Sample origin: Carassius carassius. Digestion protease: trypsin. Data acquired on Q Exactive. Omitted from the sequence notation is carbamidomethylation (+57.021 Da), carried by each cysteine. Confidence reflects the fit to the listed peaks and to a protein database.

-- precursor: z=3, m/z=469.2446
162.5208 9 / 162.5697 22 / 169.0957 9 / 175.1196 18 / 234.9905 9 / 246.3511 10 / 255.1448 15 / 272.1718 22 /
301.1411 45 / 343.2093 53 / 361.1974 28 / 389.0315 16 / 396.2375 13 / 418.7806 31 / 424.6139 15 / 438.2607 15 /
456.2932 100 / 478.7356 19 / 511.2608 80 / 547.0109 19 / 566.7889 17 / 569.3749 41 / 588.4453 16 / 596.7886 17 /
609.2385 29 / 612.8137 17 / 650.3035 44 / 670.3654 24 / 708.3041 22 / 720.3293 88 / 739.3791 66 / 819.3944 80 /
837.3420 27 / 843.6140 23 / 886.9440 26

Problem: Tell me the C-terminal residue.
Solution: Residue: arginine (R).

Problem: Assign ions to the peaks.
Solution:
  175.12 y(1) +R
  272.17 y(2) +P
  343.21 y(3) +A
  456.29 y(4) +L
  569.37 y(5) +L
  609.24 b(5)
  708.30 b(6) +V
  837.34 b(7) +E
  255.14 y(2)-NH3
  396.24 b(4)-H3PO4
  511.26 b(5)-H3PO4
  739.38 b(7)-H3PO4
  169.10 int AP

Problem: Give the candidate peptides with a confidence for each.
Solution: RAS[+79.9663]VDVELLAPR (99%)

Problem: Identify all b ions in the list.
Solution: b5, b6 and b7.

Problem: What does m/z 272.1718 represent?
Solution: The peak at m/z 272.1718 is y(2): the last 2 residues (PR), charge 1+.

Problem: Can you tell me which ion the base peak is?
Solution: m/z 456.2932: y(4), the last 4 residues (LAPR), charge 1+.

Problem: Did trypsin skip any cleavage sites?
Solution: 1: after R1.